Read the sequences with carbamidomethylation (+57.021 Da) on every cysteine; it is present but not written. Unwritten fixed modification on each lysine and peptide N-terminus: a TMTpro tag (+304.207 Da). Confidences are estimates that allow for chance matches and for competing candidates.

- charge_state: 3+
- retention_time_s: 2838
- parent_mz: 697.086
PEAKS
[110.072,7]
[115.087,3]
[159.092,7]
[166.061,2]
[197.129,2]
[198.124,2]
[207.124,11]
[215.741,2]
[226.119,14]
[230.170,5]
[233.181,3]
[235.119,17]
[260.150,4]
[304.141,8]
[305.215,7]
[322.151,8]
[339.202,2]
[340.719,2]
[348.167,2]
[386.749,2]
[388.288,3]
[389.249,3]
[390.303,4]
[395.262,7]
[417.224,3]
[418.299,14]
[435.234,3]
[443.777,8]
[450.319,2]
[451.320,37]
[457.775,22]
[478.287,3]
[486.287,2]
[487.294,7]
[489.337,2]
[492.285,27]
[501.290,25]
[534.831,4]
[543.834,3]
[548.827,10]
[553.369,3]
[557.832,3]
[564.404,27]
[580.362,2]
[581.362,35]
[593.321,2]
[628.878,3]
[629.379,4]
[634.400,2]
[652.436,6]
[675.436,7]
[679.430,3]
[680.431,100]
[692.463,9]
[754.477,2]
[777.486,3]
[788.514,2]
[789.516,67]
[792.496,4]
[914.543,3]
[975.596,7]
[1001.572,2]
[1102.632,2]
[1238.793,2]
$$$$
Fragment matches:
451.320	y1
564.404	y2
692.463	y3
789.516	y4
395.262	y4++
975.596	y5
418.299	b1
581.362	b2
680.431	b3
777.486	b4
914.543	b5
457.775	b5++
1001.572	b6
501.290	b6++
557.832	b7++
675.436	y3-NH3
386.749	y4-NH3++
492.285	b6-H2O++
548.827	b7-H2O++
390.303	a1
553.369	a2
652.436	a3
197.129	int. VP
198.124	int. PQ-CO
207.124	int. PH-CO
226.119	int. PQ
235.119	int. PH
304.141	int. PHS-H2O
322.151	int. PHS
339.202	int. PQI
435.234	int. PHSL
110.072	Imm-H
159.092	Imm-W
305.215	tag ion
Candidates, best first:
* LYVPHSLWPQIK (prob. 99%)
Modified residues: only the fixed ones
Elemental formula: C89[13C]14H159N19[15N]4O22
Monoisotopic mass: 2088.2381 Da
Intensity explained: 85%
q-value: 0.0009
Protein: Delta-1-pyrroline-5-carboxylate dehydrogenase, mitochondrial (ALDH4A1, P30038)
Neutral mass: 2088.236 Da
Order taken from the database: none

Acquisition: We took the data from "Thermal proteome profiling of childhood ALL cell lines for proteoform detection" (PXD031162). The sample was sourced from Homo sapiens. Thermal proteome profiling of 20 childhood B cell precursor acute lymphoblastic leukemia cell lines was used to detect functional proteoform groups from peptide melting curves and to link proteoform thermal stability to drug sensitivity. Each TMTpro 16-plex set combines eight heating temperatures (41–63 °C) of two cell lines and was deeply fractionated by HiRIEF before LC-MS/MS. Cells heated 3 min at 8 temperatures (41–63 °C), freeze-thaw lysis, soluble fraction digested with Lys-C/trypsin, TMTpro 16-plex labeled (two cell lines per set), HiRIEF fractionation (pI 3-10), nanoLC C18 on Q Exactive HF, DDA top5 HCD. Conditions of this sample: material: cells; health: childhood B cell precursor acute lymphoblastic leukemia; extract: soluble protein after heat treatment; fraction: 56. Peptides were produced with trypsin as the protease. The fragmentation method was HCD, and the measurements were made on Q Exactive HF.